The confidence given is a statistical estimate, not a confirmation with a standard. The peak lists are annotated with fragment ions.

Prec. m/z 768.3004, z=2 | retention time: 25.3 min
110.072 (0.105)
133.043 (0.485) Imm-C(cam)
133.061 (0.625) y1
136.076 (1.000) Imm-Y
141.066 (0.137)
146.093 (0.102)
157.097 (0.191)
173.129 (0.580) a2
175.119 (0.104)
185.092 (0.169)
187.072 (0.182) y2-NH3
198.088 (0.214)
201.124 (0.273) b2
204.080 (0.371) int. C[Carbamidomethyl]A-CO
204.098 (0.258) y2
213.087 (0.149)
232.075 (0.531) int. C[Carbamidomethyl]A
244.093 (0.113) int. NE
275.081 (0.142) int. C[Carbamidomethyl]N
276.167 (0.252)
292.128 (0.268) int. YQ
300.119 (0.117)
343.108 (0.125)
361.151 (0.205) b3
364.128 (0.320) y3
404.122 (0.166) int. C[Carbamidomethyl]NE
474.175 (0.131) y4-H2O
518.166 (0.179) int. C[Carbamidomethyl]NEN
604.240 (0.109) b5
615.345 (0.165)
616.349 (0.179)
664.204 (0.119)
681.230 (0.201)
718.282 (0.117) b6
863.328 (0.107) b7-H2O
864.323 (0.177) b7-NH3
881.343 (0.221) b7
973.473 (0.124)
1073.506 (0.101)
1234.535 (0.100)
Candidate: TVC[Carbamidomethyl]NENYYQC[Carbamidomethyl]AN (confidence 99%)
Modifications: carbamidomethylation on C3 and carbamidomethylation on C10
Precursor error: +3.0 ppm
Bonds covered: 8 of 11
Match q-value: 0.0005
Order not shown by the fragments: T1-V2, N4-E5, Y8-Q9

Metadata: Apparently 1 µg total protein injected on a Q Exactive with a 12 cm column at room temperature; acetic acid may have been used in extraction. Peptides were produced with trypsin as the protease. MS2 fragmentation method: HCD.